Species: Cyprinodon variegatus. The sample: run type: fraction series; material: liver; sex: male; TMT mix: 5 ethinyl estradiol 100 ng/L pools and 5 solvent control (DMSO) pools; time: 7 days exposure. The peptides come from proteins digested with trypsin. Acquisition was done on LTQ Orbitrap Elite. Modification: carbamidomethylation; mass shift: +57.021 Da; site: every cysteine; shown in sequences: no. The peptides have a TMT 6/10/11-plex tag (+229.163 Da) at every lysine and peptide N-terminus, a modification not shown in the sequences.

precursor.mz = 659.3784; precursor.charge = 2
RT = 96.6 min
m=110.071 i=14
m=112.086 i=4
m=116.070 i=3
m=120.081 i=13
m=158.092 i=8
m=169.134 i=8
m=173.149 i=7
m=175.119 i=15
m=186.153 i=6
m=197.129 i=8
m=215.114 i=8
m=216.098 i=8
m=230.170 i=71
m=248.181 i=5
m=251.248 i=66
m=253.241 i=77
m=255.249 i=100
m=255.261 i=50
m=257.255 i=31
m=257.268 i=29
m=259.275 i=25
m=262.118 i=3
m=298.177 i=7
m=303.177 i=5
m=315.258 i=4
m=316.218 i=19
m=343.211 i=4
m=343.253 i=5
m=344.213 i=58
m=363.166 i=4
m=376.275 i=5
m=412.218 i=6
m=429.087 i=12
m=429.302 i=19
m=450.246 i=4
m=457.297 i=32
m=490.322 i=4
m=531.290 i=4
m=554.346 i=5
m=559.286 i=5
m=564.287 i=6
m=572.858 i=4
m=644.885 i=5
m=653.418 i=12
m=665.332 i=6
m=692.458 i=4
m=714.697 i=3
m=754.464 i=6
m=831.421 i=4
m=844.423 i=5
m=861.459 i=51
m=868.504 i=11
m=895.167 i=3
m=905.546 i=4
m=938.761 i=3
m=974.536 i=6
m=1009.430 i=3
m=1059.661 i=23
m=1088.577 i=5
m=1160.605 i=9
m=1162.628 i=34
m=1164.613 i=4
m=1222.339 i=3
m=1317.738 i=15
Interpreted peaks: 230.170 (intact tag); 344.213 (b1); 861.459 (y8); 457.297 (b2); 429.302 (a2); 316.218 (a1); 1317.738 (p); 175.119 (y1); 120.081 (Imm-F); 653.418 (b4); 868.504 (b6); 158.092 (y1-NH3); 215.114 (y2-NH3); 298.177 (int(PVT)); 665.332 (y6); 412.218 (int(PVTN)); 564.287 (y5); 754.464 (b5); 974.536 (y9); 554.346 (b3); 559.286 (int(PVTNF)); 844.423 (y8-NH3); 303.177 (y3); 450.246 (y4); 363.166 (int(TNF)); 112.086 (Imm-R-NH3)
ID: NIPVTNFAGR
ID confidence: very high, 99%
Modified residues: only the fixed ones; Precursor error: +1.4 ppm; Intensity explained: 40%; Bond coverage: 8 of 9; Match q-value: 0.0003; Measured neutral mass: 1316.742 Da